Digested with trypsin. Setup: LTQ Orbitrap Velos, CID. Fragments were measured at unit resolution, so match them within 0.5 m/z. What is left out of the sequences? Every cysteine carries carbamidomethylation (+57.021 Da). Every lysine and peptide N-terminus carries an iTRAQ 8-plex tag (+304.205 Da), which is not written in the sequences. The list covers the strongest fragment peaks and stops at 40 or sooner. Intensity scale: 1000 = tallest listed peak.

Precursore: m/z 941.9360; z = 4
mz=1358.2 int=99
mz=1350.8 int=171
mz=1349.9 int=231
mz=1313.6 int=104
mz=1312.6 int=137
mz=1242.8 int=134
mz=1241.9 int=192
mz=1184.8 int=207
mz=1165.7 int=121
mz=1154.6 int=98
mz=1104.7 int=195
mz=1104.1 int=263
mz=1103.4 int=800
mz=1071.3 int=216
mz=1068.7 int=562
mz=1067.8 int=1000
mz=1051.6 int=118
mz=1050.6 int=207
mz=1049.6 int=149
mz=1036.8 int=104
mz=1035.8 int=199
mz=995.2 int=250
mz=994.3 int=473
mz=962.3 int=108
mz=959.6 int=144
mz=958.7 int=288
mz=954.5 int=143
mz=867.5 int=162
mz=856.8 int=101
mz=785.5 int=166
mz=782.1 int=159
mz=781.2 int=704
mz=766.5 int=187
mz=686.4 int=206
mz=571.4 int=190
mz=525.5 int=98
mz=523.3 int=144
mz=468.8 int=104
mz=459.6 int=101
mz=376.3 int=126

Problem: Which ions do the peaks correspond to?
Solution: 571.4 [y5], 686.4 [y6], 785.5 [y7], 1050.6 [y9], 1165.7 [y10], 1312.6 [y11], 958.7 [y16^2], 1067.8 [y18^2], 1103.4 [y19^2], 1184.8 [y20^2], 1241.9 [y21^2], 1349.9 [y23^2], 376.3 [b1], 523.3 [b2], 766.5 [b5], 867.5 [b6], 954.5 [b7], 1154.6 [b9], 781.2 [b12^2], 1358.2 [b22^2], 1049.6 [b8-H2O], 994.3 [y17^2 or b24^3], 1051.6 [y9 iso1], 1313.6 [y11 iso1]

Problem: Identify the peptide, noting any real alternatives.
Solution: AM(+15.99)AGDTSLSENYAFAGM(+15.99)YHVFDQHVDEAVPR
Assignment confidence: confident, 99%